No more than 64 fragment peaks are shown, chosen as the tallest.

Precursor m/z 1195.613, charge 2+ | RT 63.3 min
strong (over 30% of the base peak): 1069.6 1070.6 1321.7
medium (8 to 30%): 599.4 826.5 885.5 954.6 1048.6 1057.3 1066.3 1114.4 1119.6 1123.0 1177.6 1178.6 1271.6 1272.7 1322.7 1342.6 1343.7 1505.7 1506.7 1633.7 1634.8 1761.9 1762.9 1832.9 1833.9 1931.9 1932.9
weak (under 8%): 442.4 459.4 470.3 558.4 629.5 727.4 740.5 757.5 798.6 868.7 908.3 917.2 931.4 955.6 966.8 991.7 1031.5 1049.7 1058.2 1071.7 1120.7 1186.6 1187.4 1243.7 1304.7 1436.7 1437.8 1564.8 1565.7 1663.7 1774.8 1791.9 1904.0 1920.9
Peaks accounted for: 459.4 (y4+) | 558.4 (y5+) | 629.5 (y6+) | 757.5 (y7+) | 885.5 (y8+) | 1048.6 (y9+) | 1119.6 (y10+) | 1321.7 (y12+) | 1436.7 (y13+) | 1564.8 (y14+) | 1791.9 (y16+) | 1920.9 (y17+) | 470.3 (b4+) | 599.4 (b5+) | 727.4 (b6+) | 826.5 (b7+) | 954.6 (b8+) | 1069.6 (b9+) | 1271.6 (b11+) | 1342.6 (b12+) | 1505.7 (b13+) | 1633.7 (b14+) | 1761.9 (b15+) | 1832.9 (b16+) | 1931.9 (b17+) | 1066.3 (b19++) | 740.5 (y7-NH3+) | 1031.5 (y9-NH3+) | 1304.7 (y12-NH3+) | 1774.8 (y16-NH3+) | 798.6 (a7+) | 1243.7 (a11+) | 1186.6 (precursor-H2O++) | 955.6 (b8+ iso1) | 1049.7 (y9+ iso1) | 1070.6 (b9+ iso1) | 1120.7 (y10+ iso1) | 1272.7 (b11+ iso1) | 1322.7 (y12+ iso1) | 1343.7 (b12+ iso1) | 1437.8 (y13+ iso1) | 1506.7 (b13+ iso1) | 1565.7 (y14+ iso1) | 1634.8 (b14+ iso1) | 1762.9 (b15+ iso1) | 1833.9 (b16+ iso1) | 1932.9 (b17+ iso1)
Possible sequences:
  LRAEEQVQDMAAYQQAVQALK, 99%
Modifications: none | Matched intensity: 85% | Bond coverage: 14 of 20 | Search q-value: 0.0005 | From protein: DUF4251 domain-containing protein (BatF92_14120, A0A0P0FC02) | Location: 44-64 | Protein's organism: Bacteroides thetaiotaomicron | Observed mass: 2389.211 Da | Residues whose order the peaks leave open: L1-E4, M10-A11, Q18-A19, L20-K21

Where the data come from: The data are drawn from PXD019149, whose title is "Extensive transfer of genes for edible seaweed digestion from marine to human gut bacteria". Sample from Bacteroides thetaiotaomicron. Sample conditions: strain: 3731. Digest: trypsin. Instrument used: LTQ Orbitrap Classic. Fragmentation used: CID. The fragment scans are low resolution (about ±0.5 m/z).